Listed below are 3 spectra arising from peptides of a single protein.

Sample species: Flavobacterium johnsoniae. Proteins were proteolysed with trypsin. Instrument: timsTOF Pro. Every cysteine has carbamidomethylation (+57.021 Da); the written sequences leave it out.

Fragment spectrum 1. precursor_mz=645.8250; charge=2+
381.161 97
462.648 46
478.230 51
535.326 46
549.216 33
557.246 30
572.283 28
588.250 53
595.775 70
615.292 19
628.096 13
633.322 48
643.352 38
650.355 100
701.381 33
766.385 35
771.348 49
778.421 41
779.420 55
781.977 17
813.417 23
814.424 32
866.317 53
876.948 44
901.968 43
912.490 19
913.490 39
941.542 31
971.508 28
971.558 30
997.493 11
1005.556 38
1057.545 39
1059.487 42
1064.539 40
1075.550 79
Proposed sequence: SQYVYDAGFIK (almost certain)
Ion assignments:
* 478.230 = b4
* 535.326 = y5
* 633.322 = y6-NH3
* 650.355 = y6
* 813.417 = y7
* 912.490 = y8
* 1057.545 = y9-H2O
* 1075.550 = y9

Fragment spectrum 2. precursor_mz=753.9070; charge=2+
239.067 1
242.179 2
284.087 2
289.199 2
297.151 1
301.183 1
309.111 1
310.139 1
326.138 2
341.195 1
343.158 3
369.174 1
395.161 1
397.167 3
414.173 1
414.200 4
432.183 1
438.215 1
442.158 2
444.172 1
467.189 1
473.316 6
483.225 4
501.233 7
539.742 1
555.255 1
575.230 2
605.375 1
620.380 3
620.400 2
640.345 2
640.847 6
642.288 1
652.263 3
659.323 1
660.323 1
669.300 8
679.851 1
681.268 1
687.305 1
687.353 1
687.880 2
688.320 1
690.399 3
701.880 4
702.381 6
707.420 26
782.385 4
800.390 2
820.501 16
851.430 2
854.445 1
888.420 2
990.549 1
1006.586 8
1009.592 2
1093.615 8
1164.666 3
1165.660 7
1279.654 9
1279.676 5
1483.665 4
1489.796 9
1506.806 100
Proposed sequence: NIDASWLSFGKLR (almost certain)
Ion assignments:
* 326.138 = b3-NH3
* 343.158 = b3
* 397.167 = b4-NH3
* 414.200 = b4
* 473.316 = y4
* 483.225 = b5-H2O
* 501.233 = b5
* 620.380 = y5
* 640.345 = y11^2
* 669.300 = b6-H2O
* 687.305 = b6
* 687.880 = y12-H2O^2
* 690.399 = y6-NH3
* 707.420 = y6
* 782.385 = b7-H2O
* 800.390 = b7
* 820.501 = y7
* 1006.586 = y8
* 1093.615 = y9
* 1164.666 = y10
* 1279.676 = y11
* 1506.806 = precursor

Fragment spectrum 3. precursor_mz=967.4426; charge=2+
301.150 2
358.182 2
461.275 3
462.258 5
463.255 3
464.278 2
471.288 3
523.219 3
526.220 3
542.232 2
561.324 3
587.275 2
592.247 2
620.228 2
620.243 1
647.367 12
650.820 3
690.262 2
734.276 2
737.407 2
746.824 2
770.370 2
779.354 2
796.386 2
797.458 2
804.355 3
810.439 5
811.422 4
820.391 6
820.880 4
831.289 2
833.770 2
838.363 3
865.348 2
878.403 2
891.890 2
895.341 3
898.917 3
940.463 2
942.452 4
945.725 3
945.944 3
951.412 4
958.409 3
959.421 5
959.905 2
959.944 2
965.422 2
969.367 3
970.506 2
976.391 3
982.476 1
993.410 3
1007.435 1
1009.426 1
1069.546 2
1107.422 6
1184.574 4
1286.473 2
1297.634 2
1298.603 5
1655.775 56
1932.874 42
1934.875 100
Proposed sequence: YDPFNNNQMYSVNSIK (almost certain)
Ion assignments:
* 301.150 = int. SVN
* 461.275 = y4
* 523.219 = b4
* 620.228 = b5-NH3
* 647.367 = y6
* 734.276 = b6-NH3
* 810.439 = y7
* 865.348 = b7
* 976.391 = b8-NH3
* 993.410 = b8
* 1069.546 = y9
* 1107.422 = b9-NH3
* 1297.634 = y11
* 1655.775 = y14

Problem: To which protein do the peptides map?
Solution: SusC-like TonB-dependent receptor (Fjoh_0403, A5FMY7).

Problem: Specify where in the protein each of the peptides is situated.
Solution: NIDASWLSFGKLR (683-695), YDPFNNNQMYSVNSIK (717-732), SQYVYDAGFIK (997-1007).

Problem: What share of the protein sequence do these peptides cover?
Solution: A total of 40 of 1083 residues (4%).